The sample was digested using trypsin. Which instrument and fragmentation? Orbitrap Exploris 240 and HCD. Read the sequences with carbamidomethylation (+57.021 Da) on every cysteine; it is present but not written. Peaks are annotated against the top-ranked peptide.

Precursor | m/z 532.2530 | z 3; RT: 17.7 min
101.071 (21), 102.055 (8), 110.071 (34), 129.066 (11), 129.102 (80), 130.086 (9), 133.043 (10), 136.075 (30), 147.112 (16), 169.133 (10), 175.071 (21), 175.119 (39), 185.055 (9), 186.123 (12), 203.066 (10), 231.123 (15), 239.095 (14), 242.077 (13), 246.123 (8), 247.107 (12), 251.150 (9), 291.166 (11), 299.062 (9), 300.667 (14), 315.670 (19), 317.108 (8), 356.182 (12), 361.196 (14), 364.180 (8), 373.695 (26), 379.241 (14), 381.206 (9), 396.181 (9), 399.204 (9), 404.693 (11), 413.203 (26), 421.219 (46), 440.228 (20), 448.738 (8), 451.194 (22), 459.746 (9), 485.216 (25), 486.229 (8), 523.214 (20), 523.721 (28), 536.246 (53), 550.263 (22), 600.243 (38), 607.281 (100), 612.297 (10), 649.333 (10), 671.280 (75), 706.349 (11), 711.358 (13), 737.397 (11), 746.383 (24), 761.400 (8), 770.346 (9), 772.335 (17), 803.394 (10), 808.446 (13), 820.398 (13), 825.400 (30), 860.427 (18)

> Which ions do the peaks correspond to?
[(175.119, "y1 +R"), (485.216, "y3 +YM(ox)"), (600.243, "y4 +D"), (671.280, "y5 +A"), (770.346, "y6 +V"), (379.241, "b3 +KHI"), (711.358, "b6 +M(ox)GQ"), (356.182, "b6++"), (825.400, "b7 +N"), (413.203, "b7++"), (421.219, "y3-CH4SO"), (536.246, "y4-CH4SO"), (607.281, "y5-CH4SO"), (706.349, "y6-CH4SO"), (761.400, "b7-CH4SO"), (404.693, "b7-NH3++"), (101.071, "Q immonium"), (110.071, "H immonium"), (136.075, "Y immonium")]

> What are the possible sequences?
{"KHIM(ox)GQNVADYM(ox)R": 0.99}